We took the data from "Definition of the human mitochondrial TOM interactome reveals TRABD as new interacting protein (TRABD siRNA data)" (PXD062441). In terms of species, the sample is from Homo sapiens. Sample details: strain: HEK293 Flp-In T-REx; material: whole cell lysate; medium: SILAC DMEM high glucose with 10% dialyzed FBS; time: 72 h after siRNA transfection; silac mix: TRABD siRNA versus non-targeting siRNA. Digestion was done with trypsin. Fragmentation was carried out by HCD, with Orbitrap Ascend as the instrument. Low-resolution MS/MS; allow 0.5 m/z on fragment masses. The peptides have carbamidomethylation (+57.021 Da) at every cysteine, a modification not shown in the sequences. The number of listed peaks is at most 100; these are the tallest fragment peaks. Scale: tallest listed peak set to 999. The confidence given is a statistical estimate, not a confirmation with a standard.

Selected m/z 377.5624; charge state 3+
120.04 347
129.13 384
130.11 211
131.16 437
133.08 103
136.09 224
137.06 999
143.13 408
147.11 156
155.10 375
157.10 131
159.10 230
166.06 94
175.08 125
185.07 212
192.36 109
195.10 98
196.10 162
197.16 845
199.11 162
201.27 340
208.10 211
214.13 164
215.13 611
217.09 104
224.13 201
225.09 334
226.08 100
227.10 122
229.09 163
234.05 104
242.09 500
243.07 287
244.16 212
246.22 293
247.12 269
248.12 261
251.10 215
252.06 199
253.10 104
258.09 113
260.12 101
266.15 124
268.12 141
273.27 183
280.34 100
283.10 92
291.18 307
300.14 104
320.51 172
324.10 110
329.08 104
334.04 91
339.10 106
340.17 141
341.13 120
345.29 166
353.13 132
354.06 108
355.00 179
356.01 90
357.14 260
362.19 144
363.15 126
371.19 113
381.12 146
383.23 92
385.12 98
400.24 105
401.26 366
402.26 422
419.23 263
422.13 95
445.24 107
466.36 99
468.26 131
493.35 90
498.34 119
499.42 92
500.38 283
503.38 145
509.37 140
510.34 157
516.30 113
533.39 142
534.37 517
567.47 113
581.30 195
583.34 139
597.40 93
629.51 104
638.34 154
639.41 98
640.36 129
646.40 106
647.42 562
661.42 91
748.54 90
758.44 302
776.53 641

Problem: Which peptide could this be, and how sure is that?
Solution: LQLEIDQK[Label:13C(6)15N(2)]K[Label:13C(6)15N(2)]
Estimated confidence: secure, 99%
Runners-up: none in contention

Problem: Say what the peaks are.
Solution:
y1 155.10
y2 291.18
y3 419.23
y4 534.37
y5 647.42
y6 776.53
y7²⁺ 445.24
y8²⁺ 509.37
b2 242.09
b5 597.40
y1-H2O 137.06
y3-H2O 401.26
b2-H2O 224.13
b2-NH3 225.09
a2 214.13

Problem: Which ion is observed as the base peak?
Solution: Peak at m/z 137.06, assigned y1-H2O: the last residue (K), charge 1+ after loss of water.

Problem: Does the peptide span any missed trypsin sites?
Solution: No, none.

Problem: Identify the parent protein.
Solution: Nuclear migration protein nudC (NUDC, Q9Y266), residues 115 to 123.

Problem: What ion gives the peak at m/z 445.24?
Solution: Ion y7²⁺ is the peak at m/z 445.24: the last 7 residues (LEIDQKK), charge 2+.